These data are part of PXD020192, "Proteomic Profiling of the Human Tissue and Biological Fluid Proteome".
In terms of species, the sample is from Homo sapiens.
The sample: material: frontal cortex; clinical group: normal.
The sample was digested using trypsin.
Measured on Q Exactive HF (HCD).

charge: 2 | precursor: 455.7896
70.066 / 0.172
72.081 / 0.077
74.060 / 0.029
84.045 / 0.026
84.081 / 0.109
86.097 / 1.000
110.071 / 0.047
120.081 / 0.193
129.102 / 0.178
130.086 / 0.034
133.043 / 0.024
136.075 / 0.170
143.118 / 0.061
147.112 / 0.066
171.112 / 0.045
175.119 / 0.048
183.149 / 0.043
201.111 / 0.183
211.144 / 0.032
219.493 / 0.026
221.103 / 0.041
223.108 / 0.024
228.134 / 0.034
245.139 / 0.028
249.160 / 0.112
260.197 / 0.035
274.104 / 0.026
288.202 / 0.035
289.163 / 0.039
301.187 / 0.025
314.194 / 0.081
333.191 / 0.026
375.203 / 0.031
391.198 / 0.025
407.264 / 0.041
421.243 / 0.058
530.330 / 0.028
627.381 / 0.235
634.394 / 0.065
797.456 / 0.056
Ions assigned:
175.119	y1
288.202	y2
530.330	y4
627.381	y5
314.194	y5^2
171.112	b2
143.118	a2
183.149	IP-CO internal
211.144	IP internal
70.066	immonium P
84.045	immonium E-H2O
86.097	immonium L/I
Proposed sequence: GLIPLEIR
Match confidence: 0.95
Runners-up: nothing close
Mods: none | Formula: C42H75N11O11 | Calculated mass: 909.5648 Da | Cleavages seen: 5 of 7 | From protein: Methanethiol oxidase (SELENBP1, Q13228) | Position in protein: 247-254 | Protein's organism: Homo sapiens | Specificity: one end was not made by the enzyme